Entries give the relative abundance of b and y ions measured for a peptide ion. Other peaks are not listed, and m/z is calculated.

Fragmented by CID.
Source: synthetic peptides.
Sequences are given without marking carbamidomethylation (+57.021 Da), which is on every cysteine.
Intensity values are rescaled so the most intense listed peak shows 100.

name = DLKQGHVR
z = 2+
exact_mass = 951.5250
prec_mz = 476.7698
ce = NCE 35
Product m/z	rel_int [%]	Annotation
175.119	6	y1
229.118	2	b2
243.140	1	b4++
274.187	3	y2
298.667	1	y5++
340.180	1	b6++
357.213	3	b3
362.714	45	y6++
411.246	5	y3
419.256	100	y7++
468.268	81	y4
485.272	6	b4
542.293	1	b5
596.326	51	y5
679.352	3	b6
724.421	9	y6
778.421	6	b7
837.505	1	y7
END

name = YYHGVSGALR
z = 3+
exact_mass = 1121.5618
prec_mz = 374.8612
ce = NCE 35
Product m/z	rel_int [%]	Annotation
175.119	32	y1
180.124	8	y3++
208.634	11	y4++
232.600	1	b3++
252.150	63	y5++
261.111	4	b4++
288.203	68	y2
310.645	29	b5++
327.134	3	b2
330.195	3	y7++
354.161	20	b6++
359.240	60	y3
382.672	2	b7++
398.725	21	y8++
416.262	100	y4
418.190	9	b8++
464.193	6	b3
474.732	2	b9++
480.257	69	y9++
503.294	94	y5
521.214	5	b4
602.362	3	y6
620.283	41	b5
659.383	4	y7
707.315	9	b6
764.336	4	b7
835.373	1	b8
948.457	1	b9
END

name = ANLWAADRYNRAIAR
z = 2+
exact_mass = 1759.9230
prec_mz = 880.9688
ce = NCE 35
Product m/z	rel_int [%]	Annotation
299.171	1	b3
359.240	1	y3
430.277	3	y4
432.246	4	y7++
485.251	1	b4
510.297	30	y8++
531.262	1	b9++
556.288	1	b5
586.378	3	y5
588.283	1	b10++
603.329	1	y10++
627.325	1	b6
638.847	1	y11++
666.334	2	b11++
700.421	1	y6
701.852	1	b12++
731.887	1	y12++
742.352	2	b7
758.394	3	b13++
788.429	1	y13++
793.913	100	b14++
845.450	2	y14++
863.485	72	y7
898.453	1	b8
1019.586	4	y8
1061.516	1	b9
1175.559	4	b10
1331.660	1	b11
1402.698	1	b12
1515.781	1	b13
1586.819	2	b14
END

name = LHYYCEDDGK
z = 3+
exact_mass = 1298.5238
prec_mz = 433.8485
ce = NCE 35
Product m/z	rel_int [%]	Annotation
126.079	1	b2++
147.113	2	y1
160.084	1	y3++
204.134	35	y2
217.598	2	y4++
251.150	7	b2
282.119	4	y5++
289.142	2	b4++
319.161	29	y3
362.134	22	y6++
369.157	71	b5++
414.214	16	b3
433.679	1	b6++
443.666	5	y7++
491.192	14	b7++
525.198	7	y8++
548.706	9	b8++
563.231	100	y5
577.216	41	b9++
577.277	41	b4
593.727	1	y9++
723.261	4	y6
737.308	15	b5
866.350	2	b6
981.377	1	b7
END

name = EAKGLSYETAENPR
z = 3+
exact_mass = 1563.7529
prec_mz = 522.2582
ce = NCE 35
Product m/z	rel_int [%]	Annotation
175.119	1	y1
193.605	1	b4++
193.611	1	y3++
201.087	1	b2
258.132	1	y4++
272.172	19	y2
293.651	9	y5++
293.663	9	b6++
329.182	4	b3
344.175	49	y6++
375.195	2	b7++
386.203	30	b4
386.215	30	y3
408.696	10	y7++
439.716	19	b8++
490.228	46	y8++
490.240	46	b9++
499.287	8	b5
515.257	100	y4
525.759	1	b10++
533.744	5	y9++
586.294	48	y5
586.320	48	b6
590.280	35	b11++
590.286	35	y10++
618.796	2	y11++
647.302	32	b12++
687.342	41	y6
695.828	1	b13++
718.362	1	y13++
749.383	5	b7
816.385	5	y7
878.425	16	b8
979.448	3	y8
979.473	3	b9
1050.510	1	b10
END

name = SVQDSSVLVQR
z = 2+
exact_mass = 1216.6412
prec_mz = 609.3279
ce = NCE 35
Product m/z	rel_int [%]	Annotation
175.119	2	y1
187.108	3	b2
303.178	26	y2
315.166	5	b3
394.735	1	y7++
402.246	40	y3
430.193	7	b4
452.248	1	y8++
515.330	45	y4
516.278	100	y9++
517.225	10	b5
565.812	1	y10++
614.398	7	y5
701.430	15	y6
703.326	10	b7
788.462	12	y7
816.410	13	b8
903.489	23	y8
915.478	12	b9
1031.548	11	y9
1043.537	4	b10
END

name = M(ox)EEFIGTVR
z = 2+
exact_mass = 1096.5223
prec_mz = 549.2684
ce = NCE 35
Product m/z	rel_int [%]	Annotation
175.119	4	y1
216.632	1	y4++
273.174	1	y5++
274.187	10	y2
277.085	25	b2
346.708	1	y6++
375.235	9	y3
406.128	42	b3
411.229	1	y7++
432.257	100	y4
475.751	1	y8++
545.341	14	y5
553.196	4	b4
666.280	30	b5
692.409	63	y6
723.302	4	b6
821.452	58	y7
824.349	4	b7
923.418	3	b8
950.494	5	y8
END

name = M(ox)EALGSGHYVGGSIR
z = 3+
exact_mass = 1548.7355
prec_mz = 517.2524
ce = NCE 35
Product m/z	rel_int [%]	Annotation
175.119	1	y1
188.121	1	y3++
216.632	1	y4++
245.143	1	y5++
277.085	16	b2
288.203	1	y2
294.677	1	y6++
348.122	22	b3
375.235	1	y3
376.208	1	y7++
400.174	8	b8++
432.257	3	y4
444.738	4	y8++
461.206	10	b4
473.249	8	y9++
481.705	9	b9++
489.278	26	y5
531.240	5	b10++
545.275	63	y11++
559.750	1	b11++
588.261	18	b12++
588.346	18	y6
601.817	45	y12++
605.260	1	b6
631.777	1	b13++
637.336	100	y13++
662.281	1	b7
688.319	1	b14++
701.857	12	y14++
751.410	12	y7
799.340	2	b8
888.469	1	y8
945.490	1	y9
962.404	1	b9
1032.522	1	y10
1061.472	1	b10
1089.544	1	y11
1118.494	1	b11
1202.628	1	y12
END

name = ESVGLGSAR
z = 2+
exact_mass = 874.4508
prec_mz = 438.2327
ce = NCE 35
Product m/z	rel_int [%]	Annotation
175.119	1	y1
217.082	1	b2
246.156	3	y2
252.150	2	y5++
316.150	2	b3
330.195	7	y7++
333.188	6	y3
373.172	1	b4
373.711	1	y8++
390.210	100	y4
486.256	5	b5
503.294	6	y5
543.277	1	b6
560.315	18	y6
630.309	1	b7
659.383	4	y7
701.346	1	b8
746.416	1	y8
END